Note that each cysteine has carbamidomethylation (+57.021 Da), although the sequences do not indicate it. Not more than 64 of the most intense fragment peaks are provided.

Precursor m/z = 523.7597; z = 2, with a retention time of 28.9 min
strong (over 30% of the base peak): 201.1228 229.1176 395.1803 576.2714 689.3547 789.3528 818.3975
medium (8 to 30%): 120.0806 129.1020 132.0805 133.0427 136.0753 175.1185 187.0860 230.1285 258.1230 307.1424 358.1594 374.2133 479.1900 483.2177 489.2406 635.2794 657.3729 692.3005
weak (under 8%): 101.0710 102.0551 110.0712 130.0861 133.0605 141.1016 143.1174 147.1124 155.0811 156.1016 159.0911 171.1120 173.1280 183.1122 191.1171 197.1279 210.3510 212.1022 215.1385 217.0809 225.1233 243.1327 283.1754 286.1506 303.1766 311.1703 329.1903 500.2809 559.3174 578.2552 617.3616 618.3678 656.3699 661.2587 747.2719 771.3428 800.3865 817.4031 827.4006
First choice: DIELSDAQR (99%)
PTMs: none
Error: +0.8 ppm
Share of listed intensity explained: 46%
Backbone bonds with an ion: 7 of 8
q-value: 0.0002
Neutral mass: 1045.505 Da
Labelled peaks:
ion	m/z
y1 +R	175.1185
y2 +Q	303.1766
y3 +A	374.2133
y4 +D	489.2406
y5 +S	576.2714
y6 +L	689.3547
y7 +E	818.3975
b2 +DI	229.1176
b3 +E	358.1594
y2-17	286.1506
y7-18	800.3865
a2	201.1228
IE-28 internal	215.1385
IE-18 internal	225.1233
IE internal	243.1327
immonium Q	101.0710
immonium E	102.0551

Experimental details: Sample organism: Actinia fragacea. Experimental condition: material: nematocysts; extract: SDT buffer protein extract, trypsin digest. Protein cleavage by trypsin. The measurements were made on Q Exactive HF.